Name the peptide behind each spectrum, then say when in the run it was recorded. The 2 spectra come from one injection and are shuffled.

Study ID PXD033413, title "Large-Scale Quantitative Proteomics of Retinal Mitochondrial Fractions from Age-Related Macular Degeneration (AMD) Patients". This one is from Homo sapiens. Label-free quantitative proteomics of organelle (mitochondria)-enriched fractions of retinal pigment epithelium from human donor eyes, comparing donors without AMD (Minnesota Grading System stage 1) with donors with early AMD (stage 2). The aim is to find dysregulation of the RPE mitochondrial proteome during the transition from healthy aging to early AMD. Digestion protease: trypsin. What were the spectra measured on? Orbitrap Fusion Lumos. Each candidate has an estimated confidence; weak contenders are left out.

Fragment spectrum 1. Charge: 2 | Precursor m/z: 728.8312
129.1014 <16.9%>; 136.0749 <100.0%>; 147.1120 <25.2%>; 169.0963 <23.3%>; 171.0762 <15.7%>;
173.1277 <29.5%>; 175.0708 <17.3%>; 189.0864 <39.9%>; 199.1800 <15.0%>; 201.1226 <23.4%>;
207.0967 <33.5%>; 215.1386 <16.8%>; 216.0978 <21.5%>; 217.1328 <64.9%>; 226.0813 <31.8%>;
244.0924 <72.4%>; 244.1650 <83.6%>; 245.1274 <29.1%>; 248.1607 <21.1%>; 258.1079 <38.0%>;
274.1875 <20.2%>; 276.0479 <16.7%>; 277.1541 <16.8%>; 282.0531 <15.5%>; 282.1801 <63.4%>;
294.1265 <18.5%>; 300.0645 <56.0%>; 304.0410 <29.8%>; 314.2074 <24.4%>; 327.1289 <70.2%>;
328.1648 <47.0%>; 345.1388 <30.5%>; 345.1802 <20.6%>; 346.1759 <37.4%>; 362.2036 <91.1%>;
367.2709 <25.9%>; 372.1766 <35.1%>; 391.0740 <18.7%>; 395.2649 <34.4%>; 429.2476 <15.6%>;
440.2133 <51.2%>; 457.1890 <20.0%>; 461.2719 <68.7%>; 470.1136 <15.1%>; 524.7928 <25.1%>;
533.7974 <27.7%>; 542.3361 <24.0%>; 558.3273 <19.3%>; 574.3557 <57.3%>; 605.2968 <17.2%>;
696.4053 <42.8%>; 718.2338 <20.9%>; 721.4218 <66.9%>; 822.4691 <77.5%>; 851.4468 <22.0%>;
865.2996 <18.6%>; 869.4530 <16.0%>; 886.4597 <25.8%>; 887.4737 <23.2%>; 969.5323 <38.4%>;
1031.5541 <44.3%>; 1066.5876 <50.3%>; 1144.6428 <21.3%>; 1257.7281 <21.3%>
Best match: C[Pyro-carbamidomethyl]C[Carbamidomethyl]SPFTFLVNTK - probable
Ion assignments: 147.1120 y1 +K | 248.1607 y2 +T | 362.2036 y3 +N | 461.2719 y4 +V | 574.3557 y5 +L | 721.4218 y6 +F | 822.4691 y7 +T | 969.5323 y8 +F | 1066.5876 y9 +P | 533.7974 y9²⁺ | 304.0410 b2 +C[Pyro-carbamidomethyl]C[Carbamidomethyl] | 391.0740 b3 +S | 129.1014 y1-H2O | 345.1802 y3-NH3 | 524.7928 y9-H2O²⁺ | 470.1136 b4-H2O | 718.2338 b6-H2O | 865.2996 b7-H2O | 276.0479 a2 | 328.1648 internal PFT-H2O | 346.1759 internal PFT
tR = 141.1 min

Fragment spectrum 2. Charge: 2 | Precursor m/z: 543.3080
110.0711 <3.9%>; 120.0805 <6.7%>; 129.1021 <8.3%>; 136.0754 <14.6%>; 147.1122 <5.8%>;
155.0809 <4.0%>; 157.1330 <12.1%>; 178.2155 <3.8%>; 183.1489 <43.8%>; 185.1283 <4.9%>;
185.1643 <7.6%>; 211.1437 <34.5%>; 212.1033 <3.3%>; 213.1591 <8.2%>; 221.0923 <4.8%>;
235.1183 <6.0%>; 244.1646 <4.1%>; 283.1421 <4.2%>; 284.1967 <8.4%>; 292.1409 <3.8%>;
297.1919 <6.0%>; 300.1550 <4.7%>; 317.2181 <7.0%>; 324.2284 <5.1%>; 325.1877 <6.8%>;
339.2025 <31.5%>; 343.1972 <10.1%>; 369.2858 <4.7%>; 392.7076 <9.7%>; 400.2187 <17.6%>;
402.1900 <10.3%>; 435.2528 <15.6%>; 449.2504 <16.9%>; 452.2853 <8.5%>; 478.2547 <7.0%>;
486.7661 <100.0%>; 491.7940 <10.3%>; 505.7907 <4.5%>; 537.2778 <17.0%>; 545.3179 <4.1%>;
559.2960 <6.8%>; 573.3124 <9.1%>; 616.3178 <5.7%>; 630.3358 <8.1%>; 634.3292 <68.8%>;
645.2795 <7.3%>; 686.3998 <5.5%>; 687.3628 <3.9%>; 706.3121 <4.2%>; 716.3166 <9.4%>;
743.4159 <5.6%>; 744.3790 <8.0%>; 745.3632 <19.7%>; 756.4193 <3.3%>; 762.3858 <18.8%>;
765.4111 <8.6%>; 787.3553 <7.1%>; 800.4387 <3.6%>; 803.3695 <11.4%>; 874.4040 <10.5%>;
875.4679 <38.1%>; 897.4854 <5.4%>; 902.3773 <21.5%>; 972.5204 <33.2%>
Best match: IPLQPHGPGLG - secure
Ion assignments: 343.1972 y4 | 400.2187 y5 +G | 537.2778 y6 +H | 634.3292 y7 +P | 762.3858 y8 +Q | 875.4679 y9 +L | 972.5204 y10 +P | 486.7661 y10²⁺ | 211.1437 b2 +IP | 324.2284 b3 +L | 452.2853 b4 +Q | 686.3998 b6 +PH | 743.4159 b7 +G | 897.4854 b9 +PG | 449.2504 b9²⁺ | 505.7907 b10²⁺ +L | 325.1877 y4-H2O | 745.3632 y8-NH3 | 478.2547 y10-NH3²⁺ | 183.1489 a2 | 155.0809 internal GP | 212.1033 internal GPG | 235.1183 internal PH | 292.1409 internal PHG | 339.2025 internal PLQ | 559.2960 internal PHGPGL | 573.3124 internal PLQPH | 630.3358 internal PLQPHG | 110.0711 imm(H)
tR = 54.1 min